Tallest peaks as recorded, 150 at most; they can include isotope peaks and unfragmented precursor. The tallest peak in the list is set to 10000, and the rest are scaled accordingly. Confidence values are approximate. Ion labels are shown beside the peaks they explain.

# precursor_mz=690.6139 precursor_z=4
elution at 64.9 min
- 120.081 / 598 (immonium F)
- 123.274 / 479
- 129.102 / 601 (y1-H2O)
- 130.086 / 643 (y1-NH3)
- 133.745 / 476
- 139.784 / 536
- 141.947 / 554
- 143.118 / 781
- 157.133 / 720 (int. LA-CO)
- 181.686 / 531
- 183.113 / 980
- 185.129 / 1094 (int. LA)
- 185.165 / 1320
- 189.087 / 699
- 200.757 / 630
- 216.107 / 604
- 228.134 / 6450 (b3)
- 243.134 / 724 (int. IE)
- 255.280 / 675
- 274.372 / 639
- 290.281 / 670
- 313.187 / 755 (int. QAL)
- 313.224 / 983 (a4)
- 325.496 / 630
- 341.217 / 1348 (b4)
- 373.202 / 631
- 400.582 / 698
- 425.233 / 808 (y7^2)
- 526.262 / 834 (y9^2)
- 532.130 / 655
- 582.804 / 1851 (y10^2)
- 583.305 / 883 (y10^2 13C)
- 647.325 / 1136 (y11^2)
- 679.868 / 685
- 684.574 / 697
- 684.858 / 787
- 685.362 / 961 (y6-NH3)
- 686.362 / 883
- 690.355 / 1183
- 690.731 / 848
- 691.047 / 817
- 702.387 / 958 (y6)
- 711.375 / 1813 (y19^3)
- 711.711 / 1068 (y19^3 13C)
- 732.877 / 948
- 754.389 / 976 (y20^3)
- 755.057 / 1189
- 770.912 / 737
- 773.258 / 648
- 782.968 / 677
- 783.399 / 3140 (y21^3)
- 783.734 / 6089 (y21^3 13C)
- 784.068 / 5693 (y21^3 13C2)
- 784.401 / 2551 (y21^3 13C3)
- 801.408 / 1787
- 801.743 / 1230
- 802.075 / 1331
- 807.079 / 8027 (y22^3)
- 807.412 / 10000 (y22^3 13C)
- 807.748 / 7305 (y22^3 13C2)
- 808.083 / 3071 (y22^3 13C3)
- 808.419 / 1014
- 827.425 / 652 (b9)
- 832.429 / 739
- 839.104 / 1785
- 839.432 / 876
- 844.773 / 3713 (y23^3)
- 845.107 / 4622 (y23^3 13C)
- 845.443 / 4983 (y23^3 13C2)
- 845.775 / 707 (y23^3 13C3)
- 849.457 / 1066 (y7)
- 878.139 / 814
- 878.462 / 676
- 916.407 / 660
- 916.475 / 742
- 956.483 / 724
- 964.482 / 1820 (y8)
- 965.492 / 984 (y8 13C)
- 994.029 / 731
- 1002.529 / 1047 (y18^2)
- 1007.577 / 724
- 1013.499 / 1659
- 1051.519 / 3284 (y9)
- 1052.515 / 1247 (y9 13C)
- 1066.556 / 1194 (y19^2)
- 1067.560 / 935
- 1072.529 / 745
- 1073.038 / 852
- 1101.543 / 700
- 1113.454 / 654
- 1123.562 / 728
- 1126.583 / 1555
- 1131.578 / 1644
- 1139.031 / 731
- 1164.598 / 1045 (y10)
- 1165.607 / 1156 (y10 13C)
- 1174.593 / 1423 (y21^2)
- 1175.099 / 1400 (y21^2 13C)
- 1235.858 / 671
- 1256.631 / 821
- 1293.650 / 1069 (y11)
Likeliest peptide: GAVLASEQALREAGIELSDFVRGNEK
Match confidence: 0.99
Next best: n/a
Modifications: none | Formula: C118H195N35O41 | Error: +0.6 ppm | Matched intensity: 68% | Backbone bonds with an ion: 13 of 25 | Residues whose order the peaks leave open: G1-V3, L10-I15, V21-K26

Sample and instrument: Sample organism: Escherichia coli. The sample: material: Fanconi anaemia monoubiquitin ligase complex; extract: SCX fractionation; fraction: SCX 17. The peptides result from digestion with trypsin. Spectrometer: Q Exactive.